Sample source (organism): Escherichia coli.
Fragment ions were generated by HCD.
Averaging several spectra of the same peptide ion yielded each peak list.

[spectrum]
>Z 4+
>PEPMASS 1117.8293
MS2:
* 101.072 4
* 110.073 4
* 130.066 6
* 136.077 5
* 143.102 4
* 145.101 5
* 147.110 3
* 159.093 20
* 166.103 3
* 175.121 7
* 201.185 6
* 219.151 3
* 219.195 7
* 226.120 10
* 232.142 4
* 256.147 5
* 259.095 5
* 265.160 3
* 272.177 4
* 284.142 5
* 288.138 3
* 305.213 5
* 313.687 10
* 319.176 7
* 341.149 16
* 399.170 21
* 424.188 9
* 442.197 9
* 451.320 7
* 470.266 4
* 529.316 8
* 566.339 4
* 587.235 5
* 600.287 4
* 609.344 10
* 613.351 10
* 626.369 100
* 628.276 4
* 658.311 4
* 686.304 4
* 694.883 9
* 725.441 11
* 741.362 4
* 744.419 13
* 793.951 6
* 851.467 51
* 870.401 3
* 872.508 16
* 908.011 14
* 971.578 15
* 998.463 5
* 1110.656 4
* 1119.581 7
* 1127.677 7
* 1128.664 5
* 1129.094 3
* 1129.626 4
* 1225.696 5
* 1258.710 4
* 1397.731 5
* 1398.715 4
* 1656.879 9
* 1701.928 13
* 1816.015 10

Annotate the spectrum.
175.12 y1 | 232.14 y2 | 319.18 y3 | 529.32 y5 | 265.16 y5^2+ | 626.37 y6 | 313.69 y6^2+ | 725.44 y7 | 872.51 y8 | 971.58 y9 | 1127.68 y11 | 1258.71 y12 | 1656.88 y15 | 1225.70 b9 | 613.35 b9^2+ | 694.88 b10^2+ | 744.42 b11^2+ | 793.95 b12^2+ | 1701.93 b13 | 851.47 b13^2+ | 908.01 b14^2+ | 609.34 y6-17 | 1397.73 b22-18^2+ | 226.12 int PQ | 256.15 int PW-28 | 284.14 int PW | 288.14 int TW | 341.15 int PQD | 399.17 int PWD | 442.20 int PQDT | 587.24 int PWDMG | 628.28 int PQDTW | 686.30 int PWDMGV | 741.36 int PQDTWI | 101.07 imm(Q) | 136.08 imm(Y) | 159.09 imm(W) | 305.21 intact tag | 1128.66 y11 M+1

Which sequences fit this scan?
[iTRAQ8plex]-PAGRPLVDDYVVDIPQDTWIEQPWDMGVVFVPPISGR [99%]

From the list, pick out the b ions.
b9, b10, b11, b12, b13 and b14.